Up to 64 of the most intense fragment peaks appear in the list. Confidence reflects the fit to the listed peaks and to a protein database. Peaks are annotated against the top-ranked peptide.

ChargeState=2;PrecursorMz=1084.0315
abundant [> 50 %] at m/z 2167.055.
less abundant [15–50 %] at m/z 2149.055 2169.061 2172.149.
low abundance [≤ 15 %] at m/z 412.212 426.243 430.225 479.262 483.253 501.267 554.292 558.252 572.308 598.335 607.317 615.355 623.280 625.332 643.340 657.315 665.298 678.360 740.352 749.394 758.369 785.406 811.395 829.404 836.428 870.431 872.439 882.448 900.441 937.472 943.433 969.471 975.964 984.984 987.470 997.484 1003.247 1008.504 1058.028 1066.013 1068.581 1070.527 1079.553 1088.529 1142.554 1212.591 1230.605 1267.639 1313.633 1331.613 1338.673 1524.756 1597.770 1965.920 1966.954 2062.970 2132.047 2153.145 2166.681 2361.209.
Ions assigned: 479.262 -> y4 | 607.317 -> y5 +Q | 678.360 -> y6 +A | 749.394 -> y7 +A | 836.428 -> y8 +S | 937.472 -> y9 +T | 1008.504 -> y10 +A | 1079.553 -> y11 +A | 1267.639 -> y13 +ST | 1338.673 -> y14 +A | 1524.756 -> y16 +N(+0.98)A | 1966.954 -> y21 | 430.225 -> b4 | 501.267 -> b5 +A | 572.308 -> b6 +A | 643.340 -> b7 +A | 758.369 -> b8 +N(+0.98) | 829.404 -> b9 +A | 900.441 -> b10 +A | 987.470 -> b11 +S | 1088.529 -> b12 +T | 1230.605 -> b14 +AA | 412.212 -> b4-H2O | 483.253 -> b5-H2O | 554.292 -> b6-H2O | 625.332 -> b7-H2O | 740.352 -> b8-H2O | 811.395 -> b9-H2O | 882.448 -> b10-H2O | 969.471 -> b11-H2O | 1070.527 -> b12-H2O | 1142.554 -> b13-NH3 | 1212.591 -> b14-H2O | 1313.633 -> b15-H2O | 2167.055 -> p
Possible peptides:
- TVQTAAAN(+0.98)AASTAATSAAQNAFK - 0.99
Molecular formula: C90H147N27O35
Calculated mass: 2166.0553 Da
Precursor mass error: -3.2 ppm
Share of listed intensity explained: 70%
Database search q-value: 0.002
Source protein: Secretory carrier-associated membrane protein 1 (Scamp1, Q8K021)
Protein's organism: Mus musculus
Precursor neutral mass: 2166.048 Da
Stretches of unproven order: T1-V2, Q3-T4, N20-K23

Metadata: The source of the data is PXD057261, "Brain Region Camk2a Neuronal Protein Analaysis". Biological source: Mus musculus. Experimental condition: extract: BONCAT-labelled protein enrichment (DBCO beads). Protein digestion was performed with trypsin. Instrument of acquisition: timsTOF Pro.